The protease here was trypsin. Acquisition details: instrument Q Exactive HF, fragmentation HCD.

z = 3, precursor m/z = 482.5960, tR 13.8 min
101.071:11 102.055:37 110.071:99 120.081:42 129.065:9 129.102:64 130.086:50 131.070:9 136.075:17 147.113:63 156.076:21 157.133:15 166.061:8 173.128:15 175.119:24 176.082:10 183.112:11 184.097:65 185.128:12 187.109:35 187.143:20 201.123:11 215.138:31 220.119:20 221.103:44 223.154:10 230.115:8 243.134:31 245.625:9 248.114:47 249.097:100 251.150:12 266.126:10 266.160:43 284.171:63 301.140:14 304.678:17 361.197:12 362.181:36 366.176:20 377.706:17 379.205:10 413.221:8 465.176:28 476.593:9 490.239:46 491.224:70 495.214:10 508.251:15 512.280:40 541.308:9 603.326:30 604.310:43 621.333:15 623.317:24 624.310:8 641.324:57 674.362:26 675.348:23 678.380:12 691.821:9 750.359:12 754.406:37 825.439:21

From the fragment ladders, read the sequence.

The precursor sits at m/z 482.5960 with charge 3+, so the neutral mass is 1444.766 Da.

Take water plus a proton (19.018) as the start and read the y series from the C-terminus:
y1 147.113: +128.095 = K
y2 284.171: +137.058 = H
y 512.280: +228.109 = a gap, perhaps D + L/I, or E + V, or M + P
y 641.324: +129.044 = E
y 754.406: +113.082 = L/I
y 825.439: +71.033 = A
From the last y ion to the whole peptide (MH+): 620.33 = an unread stretch

The b-ion series, read from the N-terminus, with a start of 1.007 (one proton):
b2 266.126: +265.119 = a gap, perhaps H + Q
b3 379.205: +113.079 = L/I
b4 508.251: +129.046 = E
b5 621.333: +113.082 = L/I

Reading, N- to C-terminus: [gap 265.119]LELALE[gap 228.109]HK (unresolved stretches are given as masses). Any L could be I.

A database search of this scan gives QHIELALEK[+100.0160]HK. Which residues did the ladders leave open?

265.119 Da is QH, whose residues add up to 265.117.
228.109 Da is K[+100.0160], whose residues add up to 228.111.
The whole peptide comes to 1444.767 Da, against 1444.766 measured.

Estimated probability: 99%
Annotation: 147.113: y1; 284.171: y2; 512.280: y3; 641.324: y4; 754.406: y5; 377.706: y5++; 825.439: y6; 413.221: y6++; 266.126: b2; 379.205: b3; 508.251: b4; 621.333: b5; 129.102: y1-H2O; 130.086: y1-NH3; 266.160: y2-H2O; 623.317: y4-H2O; 248.114: b2-H2O; 249.097: b2-NH3; 361.197: b3-H2O; 362.181: b3-NH3; 490.239: b4-H2O; 491.224: b4-NH3; 245.625: b4-H2O++; 603.326: b5-H2O; 604.310: b5-NH3; 674.362: b6-H2O; 675.348: b6-NH3; 101.071: a1; 476.593: parent-H2O+++; 157.133: int. LA-CO; 185.128: int. LA; 215.138: int. IE-CO; 223.154: int. HI-CO; 243.134: int. IE; 251.150: int. HI; 366.176: int. K[+100.0160]H; 102.055: imm E; 110.071: imm H